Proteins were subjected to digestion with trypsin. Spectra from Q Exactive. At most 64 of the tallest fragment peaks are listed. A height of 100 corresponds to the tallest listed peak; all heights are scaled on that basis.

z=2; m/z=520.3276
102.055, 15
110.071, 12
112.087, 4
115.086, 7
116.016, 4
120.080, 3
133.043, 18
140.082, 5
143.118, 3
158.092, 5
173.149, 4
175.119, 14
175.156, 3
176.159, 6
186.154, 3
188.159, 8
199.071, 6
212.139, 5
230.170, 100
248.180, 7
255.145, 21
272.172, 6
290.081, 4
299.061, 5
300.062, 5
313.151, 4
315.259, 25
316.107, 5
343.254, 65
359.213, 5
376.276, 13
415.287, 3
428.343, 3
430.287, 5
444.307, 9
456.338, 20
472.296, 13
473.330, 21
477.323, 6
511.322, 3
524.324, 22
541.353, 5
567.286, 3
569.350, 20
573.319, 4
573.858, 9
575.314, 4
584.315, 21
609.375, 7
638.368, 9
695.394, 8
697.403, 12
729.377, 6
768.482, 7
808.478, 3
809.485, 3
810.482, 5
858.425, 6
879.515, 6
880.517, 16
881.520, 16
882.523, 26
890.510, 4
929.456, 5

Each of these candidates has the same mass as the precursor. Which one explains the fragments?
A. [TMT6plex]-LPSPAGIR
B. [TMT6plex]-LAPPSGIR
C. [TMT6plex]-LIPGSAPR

[TMT6plex]-LIPGSAPR (C).

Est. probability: 0.95
Identified fragments:
intact tag	230.17
b1	343.25
a1	315.26
y2-NH3	255.15
y6	584.32
b2	456.34
y1	175.12
y7	697.40
b6	768.48
y2	272.17
y1-NH3	158.09
R-NH3 immonium	112.09
internal PGSA	313.15
y6-NH3	567.29
a2	428.34
precursor-H2O^2+	511.32